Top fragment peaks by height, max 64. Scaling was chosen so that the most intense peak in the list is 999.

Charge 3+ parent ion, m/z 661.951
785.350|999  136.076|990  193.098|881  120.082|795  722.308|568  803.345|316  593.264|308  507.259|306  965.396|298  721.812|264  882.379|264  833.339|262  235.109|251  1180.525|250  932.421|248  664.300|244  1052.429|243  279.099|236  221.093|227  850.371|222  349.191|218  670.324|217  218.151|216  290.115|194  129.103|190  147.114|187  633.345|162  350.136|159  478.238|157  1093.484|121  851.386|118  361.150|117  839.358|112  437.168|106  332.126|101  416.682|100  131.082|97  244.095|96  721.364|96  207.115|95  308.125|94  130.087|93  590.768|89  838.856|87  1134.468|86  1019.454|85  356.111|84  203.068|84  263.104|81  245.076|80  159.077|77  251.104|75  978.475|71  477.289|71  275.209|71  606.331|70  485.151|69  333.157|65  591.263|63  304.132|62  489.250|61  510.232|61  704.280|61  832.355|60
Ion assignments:
- y1, 147.11
- y2, 218.15
- y4, 478.24
- y5, 593.26
- y6, 722.31
- y7, 850.37
- y8, 965.40
- y9, 1052.43
- b3, 349.19
- b5, 507.26
- b6, 670.32
- b7, 785.35
- b8, 932.42
- b9, 1019.45
- b9^2, 510.23
- y1-H2O, 129.10
- y1-NH3, 130.09
- y7-H2O, 832.36
- y7-NH3, 833.34
- y7-H2O^2, 416.68
- b5-H2O, 489.25
- internal-SA-CO, 131.08
- internal-SA, 159.08
- internal-GY-CO, 193.10
- internal-SD, 203.07
- internal-AY-CO, 207.12
- internal-GY, 221.09
- internal-AY, 235.11
- internal-DQ, 244.10
- internal-ED, 245.08
- internal-YS, 251.10
- internal-DF, 263.10
- internal-YD, 279.10
- internal-GYS-H2O, 290.12
- internal-GYS, 308.13
- internal-AYD, 350.14
- internal-SAYD, 437.17
- immonium F, 120.08
- immonium Y, 136.08
Candidate: KGYSAYDFSDQEDEMAK - very strong, 99%
Mods: none; Elemental formula: C85H122N20O33S; Calculated monoisotopic mass: 1982.8204 Da; Source protein: Cathepsin O (CTSO, P43234); Residues: 217-233; Observed mass: 1982.831 Da; Stretches of unproven order: K1-Y3, S4-A5, E14-M15

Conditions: Sample from Homo sapiens. Tandem mass spectra were obtained by HCD.